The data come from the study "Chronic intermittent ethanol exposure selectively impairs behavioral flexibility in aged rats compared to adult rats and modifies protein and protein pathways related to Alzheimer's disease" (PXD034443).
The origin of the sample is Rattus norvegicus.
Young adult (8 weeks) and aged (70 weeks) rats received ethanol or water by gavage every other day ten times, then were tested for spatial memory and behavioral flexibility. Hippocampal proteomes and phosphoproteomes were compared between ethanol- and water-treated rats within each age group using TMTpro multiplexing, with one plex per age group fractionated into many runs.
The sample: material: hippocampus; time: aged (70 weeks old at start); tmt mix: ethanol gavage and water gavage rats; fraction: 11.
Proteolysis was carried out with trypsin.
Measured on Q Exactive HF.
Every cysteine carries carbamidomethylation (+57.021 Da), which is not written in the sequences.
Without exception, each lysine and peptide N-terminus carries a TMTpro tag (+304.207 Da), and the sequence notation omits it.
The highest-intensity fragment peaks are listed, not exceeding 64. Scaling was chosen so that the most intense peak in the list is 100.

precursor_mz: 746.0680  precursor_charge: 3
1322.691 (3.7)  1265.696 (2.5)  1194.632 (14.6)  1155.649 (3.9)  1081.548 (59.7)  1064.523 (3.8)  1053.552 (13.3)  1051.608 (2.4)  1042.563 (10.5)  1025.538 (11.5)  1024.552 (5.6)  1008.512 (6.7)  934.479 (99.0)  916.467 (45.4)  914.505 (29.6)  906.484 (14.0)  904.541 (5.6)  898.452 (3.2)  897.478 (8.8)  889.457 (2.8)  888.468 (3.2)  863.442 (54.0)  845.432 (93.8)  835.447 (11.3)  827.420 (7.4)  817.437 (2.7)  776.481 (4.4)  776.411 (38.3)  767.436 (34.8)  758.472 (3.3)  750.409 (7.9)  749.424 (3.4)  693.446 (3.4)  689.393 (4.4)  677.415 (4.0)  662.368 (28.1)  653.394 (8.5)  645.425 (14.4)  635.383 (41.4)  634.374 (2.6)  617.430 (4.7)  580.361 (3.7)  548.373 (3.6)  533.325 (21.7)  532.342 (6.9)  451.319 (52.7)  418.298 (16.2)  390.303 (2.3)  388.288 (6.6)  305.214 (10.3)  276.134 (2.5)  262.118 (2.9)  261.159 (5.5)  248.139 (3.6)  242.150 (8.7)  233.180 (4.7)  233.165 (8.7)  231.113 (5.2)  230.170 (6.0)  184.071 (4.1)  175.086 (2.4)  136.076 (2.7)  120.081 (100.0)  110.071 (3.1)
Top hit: LDENSAFLQFNW(+15.99)K
Reliability: 90%
Mods: oxidation on W12
Chemical formula: C91[13C]14H156N20[15N]4O29
Calculated monoisotopic mass: 2235.1821 Da
Mass error: +0.0 ppm
Matched intensity: 87%
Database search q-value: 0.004
Order not shown by the fragments: none
Matched peaks:
mz,ion
120.081,immonium F
233.165,int FL-CO
242.150,int LQ
248.139,int QF-CO
261.159,int FL
262.118,int FN
276.134,int QF
305.214,cleaved tag
390.303,a1
418.298,b1
451.319,y1
533.325,b2
634.374,a3
635.383,y2-H2O
653.394,y2
662.368,b3
749.424,y3-H2O
750.409,y3-NH3
767.436,y3
776.411,b4
835.447,a5
845.432,b5-H2O
863.442,b5
897.478,y4-NH3
906.484,a6
914.505,y4
916.467,b6-H2O
934.479,b6
1025.538,y5-NH3
1042.563,y5
1053.552,a7
1064.523,b7-NH3
1081.548,b7
1155.649,y6
1194.632,b8
1322.691,b9